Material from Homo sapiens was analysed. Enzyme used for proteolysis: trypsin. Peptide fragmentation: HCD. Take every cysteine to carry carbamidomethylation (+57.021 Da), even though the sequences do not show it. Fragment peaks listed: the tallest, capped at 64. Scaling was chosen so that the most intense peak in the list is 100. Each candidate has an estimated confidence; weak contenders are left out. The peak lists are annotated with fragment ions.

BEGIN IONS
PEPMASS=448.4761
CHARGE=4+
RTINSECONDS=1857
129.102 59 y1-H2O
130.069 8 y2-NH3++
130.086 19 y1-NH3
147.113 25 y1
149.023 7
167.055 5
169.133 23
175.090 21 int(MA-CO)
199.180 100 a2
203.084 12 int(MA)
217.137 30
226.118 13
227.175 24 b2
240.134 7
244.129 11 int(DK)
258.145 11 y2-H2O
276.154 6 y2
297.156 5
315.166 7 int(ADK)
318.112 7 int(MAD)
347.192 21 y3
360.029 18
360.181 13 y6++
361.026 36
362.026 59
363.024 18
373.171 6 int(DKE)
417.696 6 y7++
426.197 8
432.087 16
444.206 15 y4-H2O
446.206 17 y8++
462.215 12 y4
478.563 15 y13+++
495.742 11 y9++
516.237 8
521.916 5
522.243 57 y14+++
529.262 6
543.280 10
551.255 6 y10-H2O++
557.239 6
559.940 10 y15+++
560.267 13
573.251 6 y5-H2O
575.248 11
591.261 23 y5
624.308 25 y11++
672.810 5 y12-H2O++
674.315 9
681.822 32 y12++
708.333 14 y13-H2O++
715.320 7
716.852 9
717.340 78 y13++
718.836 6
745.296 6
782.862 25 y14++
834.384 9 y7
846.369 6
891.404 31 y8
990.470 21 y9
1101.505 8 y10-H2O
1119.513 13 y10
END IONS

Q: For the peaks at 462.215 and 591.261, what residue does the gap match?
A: The peaks are 129.046 apart, matching glutamate (E) with residue mass 129.043.

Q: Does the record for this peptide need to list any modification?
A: Yes, report deamidation on N10.

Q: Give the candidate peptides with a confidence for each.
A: IIMADKEVGN[+0.9840]KEDAEK
Match confidence: confident

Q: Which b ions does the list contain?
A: b2.

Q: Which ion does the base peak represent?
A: The peak at m/z 199.180 comes from a2, that is, the first 2 residues (II), charge 1+, minus CO.

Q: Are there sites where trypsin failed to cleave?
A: 2 found, after K6 and K11.

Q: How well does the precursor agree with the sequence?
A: Error in ppm: -0.8 (calculated m/z 448.4765).